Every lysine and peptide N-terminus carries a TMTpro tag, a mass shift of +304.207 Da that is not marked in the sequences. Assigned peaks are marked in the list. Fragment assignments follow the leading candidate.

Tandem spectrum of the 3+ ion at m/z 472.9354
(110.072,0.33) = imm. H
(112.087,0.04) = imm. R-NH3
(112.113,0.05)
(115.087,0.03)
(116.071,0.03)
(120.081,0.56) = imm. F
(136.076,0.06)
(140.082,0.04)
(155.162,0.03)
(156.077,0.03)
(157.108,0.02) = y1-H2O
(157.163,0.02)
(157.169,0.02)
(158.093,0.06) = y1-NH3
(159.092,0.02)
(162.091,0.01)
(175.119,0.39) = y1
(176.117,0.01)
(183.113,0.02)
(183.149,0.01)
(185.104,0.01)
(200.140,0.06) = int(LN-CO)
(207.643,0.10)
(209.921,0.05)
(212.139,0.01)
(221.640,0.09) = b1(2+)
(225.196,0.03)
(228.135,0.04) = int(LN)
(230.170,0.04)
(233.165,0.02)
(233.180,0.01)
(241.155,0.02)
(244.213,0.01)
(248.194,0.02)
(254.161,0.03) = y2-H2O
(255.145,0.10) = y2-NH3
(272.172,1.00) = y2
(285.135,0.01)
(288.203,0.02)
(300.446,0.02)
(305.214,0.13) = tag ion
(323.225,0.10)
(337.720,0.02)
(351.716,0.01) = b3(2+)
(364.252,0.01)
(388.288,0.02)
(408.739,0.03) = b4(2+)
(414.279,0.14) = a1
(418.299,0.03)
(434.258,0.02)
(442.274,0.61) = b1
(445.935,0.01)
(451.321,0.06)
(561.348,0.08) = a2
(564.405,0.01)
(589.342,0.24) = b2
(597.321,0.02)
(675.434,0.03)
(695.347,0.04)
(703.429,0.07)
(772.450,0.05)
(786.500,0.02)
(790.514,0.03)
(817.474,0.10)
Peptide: HFLNITDPR (good, 95%)
PTMs: only the fixed ones
Elemental formula: C58[13C]7H102N16[15N]2O17
Precursor error: -0.2 ppm
Intensity explained: 74%
Cleavages seen: 6 of 8
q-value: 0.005
Source protein: Sideroflexin-2 (SFXN2, Q96NB2)
Precursor neutral mass: 1415.784 Da

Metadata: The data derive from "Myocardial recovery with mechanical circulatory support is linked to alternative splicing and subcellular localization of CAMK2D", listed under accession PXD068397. In terms of species, the sample is from Homo sapiens. Proteins were digested with trypsin. The spectra were recorded on Q Exactive HF-X. The peak lists were processed by MaxQuant, which moves fragments of known charge to their 1+ m/z.